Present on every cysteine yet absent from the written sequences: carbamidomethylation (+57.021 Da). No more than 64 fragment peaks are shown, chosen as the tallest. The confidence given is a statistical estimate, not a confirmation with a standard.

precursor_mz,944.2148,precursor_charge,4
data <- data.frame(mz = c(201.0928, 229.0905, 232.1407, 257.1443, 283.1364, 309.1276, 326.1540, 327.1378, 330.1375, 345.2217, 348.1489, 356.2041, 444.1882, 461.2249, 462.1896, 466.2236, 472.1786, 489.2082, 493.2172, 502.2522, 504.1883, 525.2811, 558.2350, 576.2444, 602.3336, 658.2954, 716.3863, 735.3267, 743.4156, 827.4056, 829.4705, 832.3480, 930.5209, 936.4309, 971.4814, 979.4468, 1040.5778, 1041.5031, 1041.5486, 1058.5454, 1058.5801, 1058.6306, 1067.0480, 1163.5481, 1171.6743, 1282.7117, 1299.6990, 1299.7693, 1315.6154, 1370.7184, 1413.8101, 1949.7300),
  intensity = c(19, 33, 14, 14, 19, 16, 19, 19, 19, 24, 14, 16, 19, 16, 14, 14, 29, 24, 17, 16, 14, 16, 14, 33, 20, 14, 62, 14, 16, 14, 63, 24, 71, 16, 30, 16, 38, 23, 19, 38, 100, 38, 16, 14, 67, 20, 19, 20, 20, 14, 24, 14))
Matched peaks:
930.5209  y8
1171.6743  y10
829.4705  y7
716.3863  y6
1040.5778  y9-H2O
1058.5454  y9
229.0905  b2
576.2444  b5
971.4814  b9
472.1786  b4-NH3
1413.8101  y12
345.2217  y3
489.2082  b4
1282.7117  y11-NH3
602.3336  y5
1315.6154  b12
326.1540  b3
444.1882  NQNS internal
201.0928  a2
327.1378  YY internal
1041.5486  y9-NH3
1299.6990  y11
493.2172  QNSY internal
309.1276  b3-NH3
461.2249  a4
1067.0480  y18++
232.1407  y2
558.2350  b5-H2O
Top hit: NNPYSPQGIETNYYLNQNSYNQIQTINQELGR
How sure: moderate, 80%
Also possible: NNPYSPQGIETNYYLNQNSYNQIQTINKELGR [very weak, 10%]
The fragments do not clearly separate these candidates.
Measured neutral mass: 3772.830 Da

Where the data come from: Conditions of this sample: organism: Helicobacter pylori. Protein digestion was performed with trypsin.